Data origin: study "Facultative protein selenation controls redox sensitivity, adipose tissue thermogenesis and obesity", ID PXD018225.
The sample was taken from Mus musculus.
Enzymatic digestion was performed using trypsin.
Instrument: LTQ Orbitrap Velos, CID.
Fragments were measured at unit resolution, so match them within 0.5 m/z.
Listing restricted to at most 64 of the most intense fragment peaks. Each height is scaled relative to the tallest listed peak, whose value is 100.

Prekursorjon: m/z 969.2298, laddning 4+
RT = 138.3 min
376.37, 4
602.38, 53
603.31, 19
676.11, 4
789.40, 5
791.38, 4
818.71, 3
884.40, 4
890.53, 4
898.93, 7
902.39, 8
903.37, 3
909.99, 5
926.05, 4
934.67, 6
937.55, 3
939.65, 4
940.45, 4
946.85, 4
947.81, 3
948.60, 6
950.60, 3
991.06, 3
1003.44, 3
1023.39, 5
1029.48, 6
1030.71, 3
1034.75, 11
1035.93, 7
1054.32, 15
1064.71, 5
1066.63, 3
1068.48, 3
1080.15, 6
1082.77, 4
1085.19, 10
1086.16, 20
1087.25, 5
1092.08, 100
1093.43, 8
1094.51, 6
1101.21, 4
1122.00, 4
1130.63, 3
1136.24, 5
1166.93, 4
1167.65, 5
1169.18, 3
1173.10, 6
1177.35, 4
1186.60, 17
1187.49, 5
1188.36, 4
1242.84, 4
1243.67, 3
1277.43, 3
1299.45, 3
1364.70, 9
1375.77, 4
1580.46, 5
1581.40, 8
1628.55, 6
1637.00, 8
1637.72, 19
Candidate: C(+125.05)GDGAFLLTTTPRPVIVEPMEQFDDEDGLPEK(+229.16)
Reliability: 0.90
Other contenders: none in contention
Matched intensity: 28%
From protein: Paraspeckle component 1 (Pspc1, Q8R326)
Protein positions: 215-246
Species: Mus musculus
Peak assignments: [(376.37, "y1"), (602.38, "y3"), (603.31, "y3 isotope"), (676.11, "b6"), (789.40, "b7"), (902.39, "b8"), (903.37, "b8 isotope"), (1003.44, "b9"), (1054.32, "y16++"), (1580.46, "b28++"), (1637.00, "b29++"), (1637.72, "b15-NH3")]